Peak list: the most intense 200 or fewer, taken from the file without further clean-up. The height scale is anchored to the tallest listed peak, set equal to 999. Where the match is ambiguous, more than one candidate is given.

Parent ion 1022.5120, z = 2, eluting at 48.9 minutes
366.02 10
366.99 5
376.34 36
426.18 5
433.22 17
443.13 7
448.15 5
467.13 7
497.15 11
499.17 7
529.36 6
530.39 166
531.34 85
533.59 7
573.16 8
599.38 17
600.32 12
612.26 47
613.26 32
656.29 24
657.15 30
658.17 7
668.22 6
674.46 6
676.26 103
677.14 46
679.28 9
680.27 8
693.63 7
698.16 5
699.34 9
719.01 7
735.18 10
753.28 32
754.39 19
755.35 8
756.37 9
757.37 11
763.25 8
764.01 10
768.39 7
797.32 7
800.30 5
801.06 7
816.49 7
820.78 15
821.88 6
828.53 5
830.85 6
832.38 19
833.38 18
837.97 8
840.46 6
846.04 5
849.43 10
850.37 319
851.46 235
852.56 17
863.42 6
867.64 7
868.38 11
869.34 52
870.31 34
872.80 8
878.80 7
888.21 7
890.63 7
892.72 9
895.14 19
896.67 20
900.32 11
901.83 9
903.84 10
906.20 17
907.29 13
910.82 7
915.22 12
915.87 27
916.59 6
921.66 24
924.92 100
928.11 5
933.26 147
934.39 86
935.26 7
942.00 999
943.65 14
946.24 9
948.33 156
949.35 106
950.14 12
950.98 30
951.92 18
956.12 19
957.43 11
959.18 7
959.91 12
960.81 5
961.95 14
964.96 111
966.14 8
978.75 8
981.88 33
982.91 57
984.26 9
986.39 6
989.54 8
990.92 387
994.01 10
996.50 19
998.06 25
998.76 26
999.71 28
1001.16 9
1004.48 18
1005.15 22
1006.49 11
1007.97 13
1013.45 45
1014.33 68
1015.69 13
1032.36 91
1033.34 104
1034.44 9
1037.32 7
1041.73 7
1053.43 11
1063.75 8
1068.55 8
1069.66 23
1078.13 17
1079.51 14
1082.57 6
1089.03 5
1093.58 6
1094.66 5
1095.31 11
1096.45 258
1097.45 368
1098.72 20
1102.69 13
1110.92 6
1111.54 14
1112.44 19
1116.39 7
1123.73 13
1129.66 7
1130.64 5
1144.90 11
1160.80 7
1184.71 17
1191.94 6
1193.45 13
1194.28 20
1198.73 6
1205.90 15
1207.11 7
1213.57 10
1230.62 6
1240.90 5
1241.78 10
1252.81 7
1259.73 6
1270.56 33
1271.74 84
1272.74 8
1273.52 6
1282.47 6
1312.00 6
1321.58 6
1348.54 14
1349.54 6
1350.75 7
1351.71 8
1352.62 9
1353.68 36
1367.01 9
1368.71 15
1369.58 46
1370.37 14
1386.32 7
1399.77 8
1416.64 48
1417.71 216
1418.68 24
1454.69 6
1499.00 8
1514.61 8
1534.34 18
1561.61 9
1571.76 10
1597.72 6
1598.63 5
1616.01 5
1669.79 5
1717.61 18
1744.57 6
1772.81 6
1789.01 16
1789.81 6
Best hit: (+229.16)-AM(+15.99)LDSGIYPPGS(+79.97)PGK(+229.16) 99%
Modified residues: a TMT 6/10/11-plex tag on the N-terminus, oxidation on M2, phosphorylation on S12 and a TMT 6/10/11-plex tag on K15
Monoisotopic mass: 2043.0154 Da
Precursor error: -2.9 ppm
Explained intensity: 24%
Bond coverage: 5 of 14
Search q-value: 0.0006
From protein: SNARE-associated protein Snapin (SNAPIN, O95295)
Location: 122-136
Organism: Homo sapiens
Observed mass: 2043.009 Da
Residues the ladder does not order: A1-D4, S5-I7, P9-S12, P13-G14
Fragment ions: 376.34 -> y1, 530.39 -> y3, 948.33 -> y7, 676.26 -> b4, 933.26 -> b7, 1096.45 -> b8, 656.29 -> y5-H3PO4, 753.28 -> y6-H3PO4, 850.37 -> y7-H3PO4, 1270.56 -> y11-H3PO4, 1416.64 -> b12-H3PO4, 677.14 -> b4 iso1, 754.39 -> y6-H3PO4 iso1, 934.39 -> b7 iso1, 949.35 -> y7 iso1

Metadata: Sample origin: Homo sapiens. Experimental condition: strain: HEK293T; material: cells; extract: phosphopeptide enrichment (Fe-NTA); fraction: 6. The proteins had been digested by trypsin. MS instrument: Orbitrap Fusion Lumos | fragmentation: CID. Expect fragment mass errors of up to 0.5 m/z.